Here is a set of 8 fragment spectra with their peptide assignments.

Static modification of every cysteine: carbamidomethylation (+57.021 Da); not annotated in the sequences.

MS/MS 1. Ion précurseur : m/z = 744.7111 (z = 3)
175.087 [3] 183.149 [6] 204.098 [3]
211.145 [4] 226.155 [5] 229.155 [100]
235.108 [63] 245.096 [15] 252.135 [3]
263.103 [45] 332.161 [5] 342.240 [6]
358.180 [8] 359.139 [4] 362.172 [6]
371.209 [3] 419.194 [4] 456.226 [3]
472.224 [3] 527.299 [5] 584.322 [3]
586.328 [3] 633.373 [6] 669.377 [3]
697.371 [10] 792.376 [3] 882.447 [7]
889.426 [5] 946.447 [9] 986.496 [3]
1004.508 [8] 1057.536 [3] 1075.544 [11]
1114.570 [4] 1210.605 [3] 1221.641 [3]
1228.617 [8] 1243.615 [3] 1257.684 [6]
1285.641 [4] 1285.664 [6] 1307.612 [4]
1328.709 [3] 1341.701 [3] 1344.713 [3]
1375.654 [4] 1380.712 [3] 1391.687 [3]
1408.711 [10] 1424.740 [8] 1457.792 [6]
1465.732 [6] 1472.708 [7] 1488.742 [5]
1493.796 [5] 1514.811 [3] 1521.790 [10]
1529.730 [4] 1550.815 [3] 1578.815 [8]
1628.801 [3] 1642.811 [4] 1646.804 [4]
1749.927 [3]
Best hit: DFVGPPFGKSM[Oxidation]QPKNPM[Oxidation]LPL 0.90
Formula: C102H158N24O28S2; Source protein: Hydroxyacid-oxoacid transhydrogenase, mitochondrial (hphd-1, Q9U2M4); Residues: 159-178; Measured neutral mass: 2231.111 Da; Order not shown by the fragments: D1-F2, P5-Q12, P13-N15, P16-M17, P19-L20
Peak annotations: 211.145 [y2-H2O]; 226.155 [internal PK]; 229.155 [y2]; 235.108 [a2]; 245.096 [b2-H2O]; 252.135 [internal GPP]; 263.103 [b2]; 342.240 [y3]; 358.180 [internal PM[Oxidation]L]; 359.139 [internal NPM[Oxidation]]; 362.172 [b3]; 419.194 [b4]; 472.224 [internal NPM[Oxidation]L]; 527.299 [internal PPFGK]; 586.328 [y5]; 697.371 [internal PKNPM[Oxidation]L]; 1243.615 [b12-CH4SO]; 1307.612 [b12]; 1628.801 [b15-H2O]; 1646.804 [b15]

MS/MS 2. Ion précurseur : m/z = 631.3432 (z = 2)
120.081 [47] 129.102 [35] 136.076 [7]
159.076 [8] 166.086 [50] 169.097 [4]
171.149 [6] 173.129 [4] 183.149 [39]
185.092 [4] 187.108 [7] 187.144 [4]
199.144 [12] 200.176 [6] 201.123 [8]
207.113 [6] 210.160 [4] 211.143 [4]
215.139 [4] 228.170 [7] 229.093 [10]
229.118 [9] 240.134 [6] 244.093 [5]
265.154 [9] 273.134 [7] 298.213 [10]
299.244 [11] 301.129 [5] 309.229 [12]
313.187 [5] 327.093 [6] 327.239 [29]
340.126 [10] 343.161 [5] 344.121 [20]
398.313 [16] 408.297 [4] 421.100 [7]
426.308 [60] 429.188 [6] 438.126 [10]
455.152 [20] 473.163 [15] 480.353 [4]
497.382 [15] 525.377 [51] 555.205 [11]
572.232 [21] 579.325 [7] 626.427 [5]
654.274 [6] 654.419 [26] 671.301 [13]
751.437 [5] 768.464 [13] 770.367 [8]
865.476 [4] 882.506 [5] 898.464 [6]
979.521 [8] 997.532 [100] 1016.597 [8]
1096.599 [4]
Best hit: KVVVVENNDVF 0.99
Formula: C57H92N14O18; Source protein: FAD-dependent oxidoreductase domain-containing protein 1 (CELE_M04B2.4, Q21504); Residues: 122-132; Measured neutral mass: 1260.672 Da; Order not shown by the fragments: K1-V2
Peak annotations: 120.081 [imm(F)]; 166.086 [y1]; 171.149 [internal VV-CO]; 199.144 [internal VV]; 200.176 [a2]; 201.123 [internal VE-CO]; 210.160 [b2-H2O]; 211.143 [b2-NH3]; 228.170 [b2]; 229.093 [internal NN]; 229.118 [internal VE]; 244.093 [internal EN]; 265.154 [y2]; 298.213 [internal VVV]; 299.244 [a3]; 309.229 [b3-H2O]; 327.239 [b3]; 343.161 [internal VEN]; 344.121 [internal NND]; 398.313 [a4]; 408.297 [b4-H2O]; 426.308 [b4]; 473.163 [internal ENND]; 497.382 [a5]; 525.377 [b5]; 626.427 [a6]; 654.419 [b6]; 751.437 [b7-NH3]; 768.464 [b7]; 865.476 [b8-NH3]; 882.506 [b8]; 979.521 [b9-H2O]; 997.532 [b9]; 1096.599 [b10]

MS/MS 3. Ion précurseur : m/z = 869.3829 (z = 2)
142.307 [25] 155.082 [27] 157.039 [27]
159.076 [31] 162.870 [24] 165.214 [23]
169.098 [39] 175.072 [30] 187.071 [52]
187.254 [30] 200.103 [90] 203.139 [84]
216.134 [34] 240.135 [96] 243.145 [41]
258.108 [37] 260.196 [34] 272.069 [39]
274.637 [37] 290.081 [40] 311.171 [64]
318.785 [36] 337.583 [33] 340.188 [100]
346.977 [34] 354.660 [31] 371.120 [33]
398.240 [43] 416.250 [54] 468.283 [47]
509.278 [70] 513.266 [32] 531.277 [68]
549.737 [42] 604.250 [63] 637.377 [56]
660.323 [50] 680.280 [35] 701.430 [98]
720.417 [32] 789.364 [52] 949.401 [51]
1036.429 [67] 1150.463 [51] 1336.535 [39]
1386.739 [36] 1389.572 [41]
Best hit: SSKLDEECSNGEAAGAL 0.99
Formula: C68H112N20O31S; Source protein: Armadillo repeat-containing protein 4 (CELE_Y57A10A.27, Q9U210); Residues: 151-167; Measured neutral mass: 1736.751 Da; Order not shown by the fragments: K3-L4, A13-G15, A16-L17
Peak annotations: 175.072 [b2]; 200.103 [internal AAG]; 203.139 [y2]; 258.108 [internal GEA]; 398.240 [b4-H2O]; 416.250 [b4]; 513.266 [b5-H2O]; 531.277 [b5]; 604.250 [b11++]; 660.323 [b6]; 789.364 [b7]; 949.401 [b8]; 1036.429 [b9]; 1150.463 [b10]; 1336.535 [b12]; 1389.572 [b13-H2O]

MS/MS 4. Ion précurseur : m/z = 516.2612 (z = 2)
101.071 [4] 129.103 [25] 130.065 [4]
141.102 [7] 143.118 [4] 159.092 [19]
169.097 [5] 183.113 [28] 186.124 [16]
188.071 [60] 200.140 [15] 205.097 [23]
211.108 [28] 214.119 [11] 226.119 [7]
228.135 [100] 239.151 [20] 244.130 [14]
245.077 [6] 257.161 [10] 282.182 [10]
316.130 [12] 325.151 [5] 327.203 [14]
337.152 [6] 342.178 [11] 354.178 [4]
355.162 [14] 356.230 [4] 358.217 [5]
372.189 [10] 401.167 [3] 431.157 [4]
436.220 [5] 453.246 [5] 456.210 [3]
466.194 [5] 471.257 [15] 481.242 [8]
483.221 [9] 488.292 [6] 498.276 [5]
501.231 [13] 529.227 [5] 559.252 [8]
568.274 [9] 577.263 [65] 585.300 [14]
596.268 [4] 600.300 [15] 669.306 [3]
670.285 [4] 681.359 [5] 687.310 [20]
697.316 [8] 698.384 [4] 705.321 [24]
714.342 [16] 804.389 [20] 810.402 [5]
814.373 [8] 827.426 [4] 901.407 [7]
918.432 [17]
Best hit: INVQKDEW 0.99
Formula: C46H70N12O15; Measured neutral mass: 1030.508 Da; Order not shown by the fragments: K5-D6
Peak annotations: 101.071 [imm(Q)]; 159.092 [imm(W)]; 186.124 [internal NV-CO]; 200.140 [a2]; 205.097 [y1]; 211.108 [b2-NH3]; 214.119 [internal NV]; 228.135 [b2]; 244.130 [internal KD]; 245.077 [internal DE]; 257.161 [internal QK]; 316.130 [y2-H2O]; 327.203 [b3]; 342.178 [internal NVQ]; 356.230 [internal VQK]; 372.189 [internal QKD]; 431.157 [y3-H2O]; 471.257 [internal VQKD]; 501.231 [internal QKDE]; 559.252 [y4-H2O]; 577.263 [y4]; 681.359 [b6-NH3]; 687.310 [y5-H2O]; 698.384 [b6]; 705.321 [y5]; 804.389 [y6]; 810.402 [b7-NH3]; 827.426 [b7]; 901.407 [y7-NH3]; 918.432 [y7]

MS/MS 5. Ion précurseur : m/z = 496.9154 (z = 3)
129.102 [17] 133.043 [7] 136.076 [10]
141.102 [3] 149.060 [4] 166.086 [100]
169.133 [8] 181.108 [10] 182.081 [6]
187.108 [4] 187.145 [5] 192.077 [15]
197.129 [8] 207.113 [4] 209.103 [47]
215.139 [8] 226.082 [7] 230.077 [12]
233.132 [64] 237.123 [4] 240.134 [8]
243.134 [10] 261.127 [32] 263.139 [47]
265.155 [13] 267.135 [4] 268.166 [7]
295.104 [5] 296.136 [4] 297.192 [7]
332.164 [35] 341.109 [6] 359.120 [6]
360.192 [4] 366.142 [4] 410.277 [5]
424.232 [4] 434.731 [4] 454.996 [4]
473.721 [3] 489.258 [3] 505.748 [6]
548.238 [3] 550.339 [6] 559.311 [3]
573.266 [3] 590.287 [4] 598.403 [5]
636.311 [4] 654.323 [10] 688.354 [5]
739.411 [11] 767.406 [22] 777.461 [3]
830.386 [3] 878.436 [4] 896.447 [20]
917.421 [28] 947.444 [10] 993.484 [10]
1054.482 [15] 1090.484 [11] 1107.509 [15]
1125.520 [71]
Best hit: AHSKTELENDVVF 0.99
Formula: C65H101N17O23; Source protein: Putative endoplasmic reticulum metallopeptidase 1-A (B0495.7, Q09216); Residues: 202-214; Measured neutral mass: 1487.724 Da; Order not shown by the fragments: A1-H2
Peak annotations: 166.086 [y1]; 181.108 [a2]; 209.103 [b2]; 215.139 [internal EL-CO]; 230.077 [internal ND]; 243.134 [internal EL]; 263.139 [b5++]; 265.155 [y2]; 296.136 [b3]; 341.109 [internal END-H2O]; 359.120 [internal END]; 424.232 [b4]; 505.748 [b9++]; 636.311 [b6-H2O]; 654.323 [b6]; 739.411 [a7]; 767.406 [b7]; 878.436 [b8-H2O]; 896.447 [b8]; 947.444 [y8-NH3]; 1107.509 [b10-H2O]; 1125.520 [b10]

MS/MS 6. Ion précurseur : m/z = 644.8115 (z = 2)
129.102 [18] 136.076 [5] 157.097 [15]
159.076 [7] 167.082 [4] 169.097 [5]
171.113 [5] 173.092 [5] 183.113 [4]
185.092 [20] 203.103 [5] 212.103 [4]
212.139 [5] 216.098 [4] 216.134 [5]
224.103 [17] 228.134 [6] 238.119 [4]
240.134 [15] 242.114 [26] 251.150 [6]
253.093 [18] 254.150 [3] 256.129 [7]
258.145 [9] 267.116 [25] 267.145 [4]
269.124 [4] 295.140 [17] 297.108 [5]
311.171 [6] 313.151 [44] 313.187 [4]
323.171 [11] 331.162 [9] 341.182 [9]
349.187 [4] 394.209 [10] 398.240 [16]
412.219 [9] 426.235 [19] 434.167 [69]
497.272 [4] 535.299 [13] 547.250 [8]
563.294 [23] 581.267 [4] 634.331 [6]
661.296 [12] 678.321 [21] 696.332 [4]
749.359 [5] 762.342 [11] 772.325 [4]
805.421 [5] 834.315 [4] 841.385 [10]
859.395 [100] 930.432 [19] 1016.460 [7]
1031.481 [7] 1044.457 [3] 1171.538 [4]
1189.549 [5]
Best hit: VGTTAPTNIHDY 0.99
Formula: C56H85N15O20; Measured neutral mass: 1287.608 Da; Order not shown by the fragments: D11-Y12
Peak annotations: 129.102 [a2]; 136.076 [imm(Y)]; 157.097 [b2]; 159.076 [internal GT]; 169.097 [internal AP]; 173.092 [internal TA]; 185.092 [internal TT-H2O]; 203.103 [internal TT]; 216.098 [internal TN]; 228.134 [internal NI]; 240.134 [b3-H2O]; 251.150 [internal IH]; 253.093 [internal HD]; 258.145 [b3]; 295.140 [internal PTN-H2O]; 297.108 [y2]; 313.151 [internal PTN]; 331.162 [internal GTTA]; 341.182 [b4-H2O]; 412.219 [b5-H2O]; 426.235 [internal PTNI]; 434.167 [y3]; 547.250 [y4]; 563.294 [internal PTNIH]; 661.296 [y5]; 678.321 [internal PTNIHD]; 762.342 [y6]; 841.385 [y7-H2O]; 859.395 [y7]; 930.432 [y8]; 1031.481 [y9]; 1171.538 [y11-H2O]; 1189.549 [y11]

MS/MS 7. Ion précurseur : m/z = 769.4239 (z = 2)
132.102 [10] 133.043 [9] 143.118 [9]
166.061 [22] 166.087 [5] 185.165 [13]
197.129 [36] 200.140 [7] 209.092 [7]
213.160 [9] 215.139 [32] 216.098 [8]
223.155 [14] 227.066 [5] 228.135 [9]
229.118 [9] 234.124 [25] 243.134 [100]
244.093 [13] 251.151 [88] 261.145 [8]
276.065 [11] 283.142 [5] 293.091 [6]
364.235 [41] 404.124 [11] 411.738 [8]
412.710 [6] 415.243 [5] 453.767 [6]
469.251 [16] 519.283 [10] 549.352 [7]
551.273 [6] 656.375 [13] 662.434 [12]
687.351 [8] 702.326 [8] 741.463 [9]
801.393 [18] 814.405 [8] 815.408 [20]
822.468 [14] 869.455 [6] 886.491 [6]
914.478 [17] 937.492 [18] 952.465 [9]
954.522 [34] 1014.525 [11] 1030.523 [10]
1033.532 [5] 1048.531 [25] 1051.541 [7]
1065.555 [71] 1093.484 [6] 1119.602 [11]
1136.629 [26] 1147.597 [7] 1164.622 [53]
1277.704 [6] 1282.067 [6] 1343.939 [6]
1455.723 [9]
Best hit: IHIKGLCDQVIEL 0.99
Formula: C68H116N18O20S; Source protein: Nop domain-containing protein (nol-58, O45012); Residues: 250-262; Measured neutral mass: 1536.833 Da; Order not shown by the fragments: I1-H2, K4-G5
Peak annotations: 132.102 [y1]; 133.043 [imm(C(cam))]; 185.165 [internal VI-CO]; 200.140 [internal QV-CO]; 213.160 [internal VI]; 216.098 [internal DQ-CO]; 223.155 [a2]; 228.135 [internal QV]; 243.134 [y2-H2O]; 244.093 [internal DQ]; 251.151 [b2]; 261.145 [y2]; 276.065 [internal CD]; 364.235 [b3]; 404.124 [internal CDQ]; 411.738 [b7++]; 469.251 [b8++]; 549.352 [b5]; 662.434 [b6]; 822.468 [b7]; 937.492 [b8]; 1048.531 [b9-NH3]; 1065.555 [b9]; 1136.629 [a10]; 1147.597 [b10-NH3]; 1164.622 [b10]; 1277.704 [b11]

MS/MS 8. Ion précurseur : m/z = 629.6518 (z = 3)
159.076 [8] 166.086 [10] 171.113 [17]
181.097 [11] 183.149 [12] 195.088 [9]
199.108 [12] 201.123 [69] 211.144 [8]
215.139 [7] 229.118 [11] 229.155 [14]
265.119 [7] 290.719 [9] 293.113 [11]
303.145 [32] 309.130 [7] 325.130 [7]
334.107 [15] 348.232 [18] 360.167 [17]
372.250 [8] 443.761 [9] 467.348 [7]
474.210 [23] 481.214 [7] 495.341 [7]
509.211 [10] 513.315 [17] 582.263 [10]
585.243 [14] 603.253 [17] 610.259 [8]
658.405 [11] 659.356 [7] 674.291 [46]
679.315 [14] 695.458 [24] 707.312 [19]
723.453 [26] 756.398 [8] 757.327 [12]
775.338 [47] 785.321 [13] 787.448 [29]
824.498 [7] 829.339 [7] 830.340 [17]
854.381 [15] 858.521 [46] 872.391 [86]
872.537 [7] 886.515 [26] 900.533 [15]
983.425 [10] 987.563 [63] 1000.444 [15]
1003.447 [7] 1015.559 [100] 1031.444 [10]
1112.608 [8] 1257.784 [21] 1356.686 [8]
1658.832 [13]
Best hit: DLKRPIYEPTAENGHF 0.99
Formula: C85H127N23O26; Source protein: Probable S-adenosylmethionine synthase 4 (sams-4, P50306); Residues: 353-368; Measured neutral mass: 1885.934 Da; Order not shown by the fragments: D1-L2, K3-R4, P5-I6
Peak annotations: 166.086 [y1]; 171.113 [internal PT-CO]; 181.097 [internal PT-H2O]; 183.149 [internal PI-CO]; 195.088 [internal GH]; 199.108 [internal PT]; 201.123 [a2]; 211.144 [internal PI]; 229.118 [b2]; 265.119 [internal YE-CO]; 293.113 [internal YE]; 303.145 [y2]; 309.130 [internal NGH]; 360.167 [y3]; 443.761 [b7++]; 474.210 [y4]; 495.341 [internal LKRP]; 513.315 [b4]; 585.243 [y5-H2O]; 603.253 [y5]; 674.291 [y6]; 695.458 [a6]; 723.453 [b6]; 757.327 [y7-H2O]; 775.338 [y7]; 854.381 [y8-H2O]; 858.521 [a7]; 872.391 [y8]; 886.515 [b7]; 983.425 [y9-H2O]; 987.563 [a8]; 1015.559 [b8]; 1112.608 [b9]; 1658.832 [y14]

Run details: Biological source: Caenorhabditis elegans. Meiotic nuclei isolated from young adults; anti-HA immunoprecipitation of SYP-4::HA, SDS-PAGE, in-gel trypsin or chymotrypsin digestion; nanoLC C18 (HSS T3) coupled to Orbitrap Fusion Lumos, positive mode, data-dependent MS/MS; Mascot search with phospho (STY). Protein cleavage by chymotrypsin.